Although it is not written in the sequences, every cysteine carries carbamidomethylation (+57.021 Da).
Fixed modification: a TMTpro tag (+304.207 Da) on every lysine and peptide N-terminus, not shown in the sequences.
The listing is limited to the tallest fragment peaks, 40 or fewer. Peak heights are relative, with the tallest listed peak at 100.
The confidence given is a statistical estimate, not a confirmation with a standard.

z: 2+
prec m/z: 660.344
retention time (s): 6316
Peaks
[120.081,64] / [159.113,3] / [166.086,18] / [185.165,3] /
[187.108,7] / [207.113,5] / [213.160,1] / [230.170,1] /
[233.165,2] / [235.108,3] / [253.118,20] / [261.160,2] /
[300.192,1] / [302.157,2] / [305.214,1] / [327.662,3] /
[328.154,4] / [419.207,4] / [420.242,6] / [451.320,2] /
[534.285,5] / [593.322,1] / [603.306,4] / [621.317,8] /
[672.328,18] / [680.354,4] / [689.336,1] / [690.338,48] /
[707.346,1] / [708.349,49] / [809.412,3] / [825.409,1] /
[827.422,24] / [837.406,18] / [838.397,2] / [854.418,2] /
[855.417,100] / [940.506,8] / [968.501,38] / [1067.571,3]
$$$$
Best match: DNSSFLVSF (confidence 99%)
Molecular formula: C54[13C]7H91N11[15N]2O19 | Monoisotopic mass: 1318.6730 Da | Bond coverage: 8 of 8 | Source protein: Ankyrin 2 (Ank2, F1M9N9) | Location: 955-963 | Observed mass: 1318.673 Da | Order not fixed by the main ion series: none
Peak labels: 120.081 F immonium; 159.113 int VS-28; 166.086 y1; 185.165 int LV-28; 187.108 int VS; 213.160 int LV; 233.165 int FL-28; 235.108 y2-18; 253.118 y2; 261.160 int FL; 300.192 int LVS; 305.214 intact tag; 420.242 b1; 534.285 b2; 593.322 a3; 603.306 b3-18; 621.317 b3; 680.354 a4; 690.338 b4-18; 708.349 b4; 827.422 a5; 837.406 b5-18; 838.397 b5-17; 855.417 b5; 940.506 a6; 968.501 b6; 1067.571 b7

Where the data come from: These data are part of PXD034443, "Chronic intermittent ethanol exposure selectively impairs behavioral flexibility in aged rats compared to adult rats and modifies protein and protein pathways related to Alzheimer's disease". Organism: Rattus norvegicus. The sample: material: hippocampus; time: young adult (8 weeks old at start); tmt mix: ethanol gavage and water gavage rats; fraction: 2. Proteolysis was carried out with trypsin. For these measurements the instrument was Q Exactive HF.